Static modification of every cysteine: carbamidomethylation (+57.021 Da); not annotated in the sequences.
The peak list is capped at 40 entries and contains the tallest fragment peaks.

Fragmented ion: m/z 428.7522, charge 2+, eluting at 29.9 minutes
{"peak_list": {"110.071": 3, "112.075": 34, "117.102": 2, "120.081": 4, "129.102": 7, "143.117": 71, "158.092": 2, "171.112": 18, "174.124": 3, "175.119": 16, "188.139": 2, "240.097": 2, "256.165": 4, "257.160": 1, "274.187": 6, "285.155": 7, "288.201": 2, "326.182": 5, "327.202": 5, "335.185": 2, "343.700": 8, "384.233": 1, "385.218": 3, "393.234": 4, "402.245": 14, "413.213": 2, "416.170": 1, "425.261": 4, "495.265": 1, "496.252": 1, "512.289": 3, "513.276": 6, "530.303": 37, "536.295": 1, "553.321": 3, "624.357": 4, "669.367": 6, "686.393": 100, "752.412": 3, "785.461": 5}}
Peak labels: 175.119 is y1, 274.187 is y2, 402.245 is y3, 530.303 is y4, 686.393 is y5, 343.700 is y5++, 785.461 is y6, 393.234 is y6++, 171.112 is b2, 327.202 is b3, 158.092 is y1-NH3, 257.160 is y2-NH3, 384.233 is y3-H2O, 385.218 is y3-NH3, 513.276 is y4-NH3, 669.367 is y5-NH3, 335.185 is y5-NH3++, 143.117 is a2, 256.165 is internal VK(+27.99), 285.155 is internal K(+27.99)Q, 413.213 is internal K(+27.99)QQ
ID: AVK(+27.99)QQVR
Est. probability: 0.90
Alternatives: none in contention
PTMs: formylation on K3 | Elemental formula: C36H65N13O11 | Precursor error: -3.3 ppm | Explained intensity: 79% | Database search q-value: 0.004 | Order not shown by the fragments: none

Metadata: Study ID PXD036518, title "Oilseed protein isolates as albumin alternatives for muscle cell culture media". Sample details: organism: Brassica napus; material: rapeseed protein isolate; extract: alkaline extraction, acid precipitation, soluble at pH 7.2, ultrafiltration 3 kDa. Digestion of the proteins employed trypsin. Recorded with HCD fragmentation (instrument: Orbitrap Exploris 480).